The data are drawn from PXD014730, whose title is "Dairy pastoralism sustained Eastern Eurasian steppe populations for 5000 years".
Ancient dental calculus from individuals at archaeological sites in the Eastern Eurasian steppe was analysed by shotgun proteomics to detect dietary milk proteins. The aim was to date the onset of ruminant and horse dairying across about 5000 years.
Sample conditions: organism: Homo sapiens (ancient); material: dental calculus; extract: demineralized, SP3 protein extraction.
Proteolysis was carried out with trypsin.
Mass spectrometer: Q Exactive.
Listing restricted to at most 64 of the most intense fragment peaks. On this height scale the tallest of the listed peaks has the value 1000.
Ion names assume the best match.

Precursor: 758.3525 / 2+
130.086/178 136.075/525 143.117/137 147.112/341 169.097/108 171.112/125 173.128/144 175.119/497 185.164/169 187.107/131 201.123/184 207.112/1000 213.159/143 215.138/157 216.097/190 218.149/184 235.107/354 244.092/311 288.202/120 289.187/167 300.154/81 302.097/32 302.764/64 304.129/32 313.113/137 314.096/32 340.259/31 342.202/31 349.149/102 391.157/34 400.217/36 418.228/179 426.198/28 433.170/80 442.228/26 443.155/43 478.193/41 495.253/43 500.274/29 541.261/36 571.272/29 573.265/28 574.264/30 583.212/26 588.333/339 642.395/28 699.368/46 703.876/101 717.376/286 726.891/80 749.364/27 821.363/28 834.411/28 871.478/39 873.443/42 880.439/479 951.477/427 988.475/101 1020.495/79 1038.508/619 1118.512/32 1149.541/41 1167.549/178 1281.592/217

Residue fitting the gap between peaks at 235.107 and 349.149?
The interval measures 114.042 and matches asparagine (N), residue mass 114.043.

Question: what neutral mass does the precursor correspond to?
1514.690 Da, the result of (m/z minus 1.00728) times 2.

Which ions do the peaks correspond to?
147.112,y1+
218.149,y2+
289.187,y3+
418.228,y4+
588.333,y6+
717.376,y7+
880.439,y8+
951.477,y9+
1038.508,y10+
1167.549,y11+
1281.592,y12+
235.107,b2+
349.149,b3+
478.193,b4+
130.086,y1-NH3+
201.123,y2-NH3+
400.217,y4-H2O+
699.368,y7-H2O+
1020.495,y10-H2O+
1149.541,y11-H2O+
207.112,a2+
143.117,int. GL-CO
171.112,int. GL
216.097,int. NE-CO
244.092,int. NE
300.154,int. EGL
391.157,int. FNE
136.075,Y immonium

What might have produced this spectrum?
SFNESAYEGLEAAK [very strong, 99%]

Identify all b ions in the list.
b2, b3 and b4.